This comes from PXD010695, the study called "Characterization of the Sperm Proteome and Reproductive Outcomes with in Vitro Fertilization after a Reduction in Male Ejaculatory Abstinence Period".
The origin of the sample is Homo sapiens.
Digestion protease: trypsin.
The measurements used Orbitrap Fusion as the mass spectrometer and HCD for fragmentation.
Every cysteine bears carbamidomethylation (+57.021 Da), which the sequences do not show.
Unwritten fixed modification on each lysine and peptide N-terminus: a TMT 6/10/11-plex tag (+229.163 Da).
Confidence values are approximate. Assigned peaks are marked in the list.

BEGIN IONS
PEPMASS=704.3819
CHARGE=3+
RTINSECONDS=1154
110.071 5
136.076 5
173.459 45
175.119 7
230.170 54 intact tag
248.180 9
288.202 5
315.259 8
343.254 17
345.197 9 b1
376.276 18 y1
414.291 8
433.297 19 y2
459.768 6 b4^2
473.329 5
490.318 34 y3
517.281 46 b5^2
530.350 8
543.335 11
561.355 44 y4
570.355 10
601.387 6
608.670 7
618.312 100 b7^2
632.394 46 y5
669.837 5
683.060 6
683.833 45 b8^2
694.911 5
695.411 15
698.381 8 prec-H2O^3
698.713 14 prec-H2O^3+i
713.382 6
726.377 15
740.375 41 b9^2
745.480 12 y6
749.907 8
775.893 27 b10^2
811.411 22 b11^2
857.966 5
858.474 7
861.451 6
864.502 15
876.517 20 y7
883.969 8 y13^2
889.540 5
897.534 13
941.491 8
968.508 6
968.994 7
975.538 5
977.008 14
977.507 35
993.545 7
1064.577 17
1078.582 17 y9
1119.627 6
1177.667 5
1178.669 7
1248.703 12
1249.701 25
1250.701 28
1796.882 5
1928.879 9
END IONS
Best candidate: DSKEDSDMLAAGGK (0.99)
PTMs: only the fixed ones | Theoretical neutral mass: 2110.1185 Da | Cleavages seen: 10 of 13 | Source protein: Reticulon-4 (RTN4, Q9NQC3) | Protein's organism: Homo sapiens | Order not fixed by the main ion series: S2-E4, S6-D7
Apparently also in the isolation window: LAESGSSLGK, 2+, precursor 703.92. Ions: 414.291 b2, 543.335 b3, 861.451 b7, 864.502 y7, 993.545 y8, 1064.577 y9